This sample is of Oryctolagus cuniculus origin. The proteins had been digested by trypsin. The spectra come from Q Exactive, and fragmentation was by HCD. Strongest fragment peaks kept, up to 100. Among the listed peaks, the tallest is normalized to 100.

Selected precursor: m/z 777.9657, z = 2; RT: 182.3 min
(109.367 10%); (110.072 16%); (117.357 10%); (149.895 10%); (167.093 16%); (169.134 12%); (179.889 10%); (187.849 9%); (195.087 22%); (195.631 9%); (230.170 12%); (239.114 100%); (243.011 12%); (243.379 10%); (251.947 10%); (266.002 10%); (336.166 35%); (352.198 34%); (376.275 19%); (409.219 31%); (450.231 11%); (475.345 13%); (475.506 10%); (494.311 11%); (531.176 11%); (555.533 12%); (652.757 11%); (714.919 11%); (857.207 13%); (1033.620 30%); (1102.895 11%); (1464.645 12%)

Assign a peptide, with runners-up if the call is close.
THLGLPVFNTVK[+229.1629] (almost certain, 99%)

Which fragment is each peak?
376.275 is y1; 475.345 is y2; 1033.620 is y7; 239.114 is b2; 352.198 is b3; 409.219 is b4; 110.072 is immonium H; 230.170 is whole tag

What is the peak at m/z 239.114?
m/z 239.114 corresponds to b2, i.e. the first 2 residues (TH), charge 1+.

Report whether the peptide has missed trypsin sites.
No missed sites.

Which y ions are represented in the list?
y1, y2 and y7.